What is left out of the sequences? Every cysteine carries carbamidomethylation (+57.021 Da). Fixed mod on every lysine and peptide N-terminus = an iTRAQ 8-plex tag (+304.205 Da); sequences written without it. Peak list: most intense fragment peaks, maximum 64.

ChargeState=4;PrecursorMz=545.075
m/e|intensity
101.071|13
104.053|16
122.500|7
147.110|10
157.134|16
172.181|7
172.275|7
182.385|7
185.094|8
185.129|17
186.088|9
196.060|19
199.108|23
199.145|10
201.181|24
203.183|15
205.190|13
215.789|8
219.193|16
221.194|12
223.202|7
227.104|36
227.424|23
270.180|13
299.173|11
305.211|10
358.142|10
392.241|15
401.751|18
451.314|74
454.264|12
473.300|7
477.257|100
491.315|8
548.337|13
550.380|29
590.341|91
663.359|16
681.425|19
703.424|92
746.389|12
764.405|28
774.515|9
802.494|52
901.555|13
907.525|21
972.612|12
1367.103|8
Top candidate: GDILVVAIGQPEMVK (99%)
Molecular formula: C84[13C]14H169N23[15N]2O27S; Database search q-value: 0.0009; Measured neutral mass: 2176.271 Da
Fragment ions:
imm. Q	101.071
imm. M	104.053
internal AI-CO	157.134
internal AI	185.129
internal GQ	186.088
internal VV	199.145
internal VVA	270.180
tag ion	305.211
internal PEM	358.142
y1	451.314
y5^2	454.264
b2	477.257
y2	550.380
b3	590.341
y3	681.425
b4	703.424
b5	802.494
b6	901.555
y5	907.525
b7	972.612

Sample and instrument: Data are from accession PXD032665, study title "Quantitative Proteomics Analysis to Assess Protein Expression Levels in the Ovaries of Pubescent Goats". Taxon: Capra hircus. Experimental condition: strain: Anhui white goat; material: ovary; itraq mix: prepubertal and pubertal ovaries. Digestion protease: trypsin. Spectra from Q Exactive HF.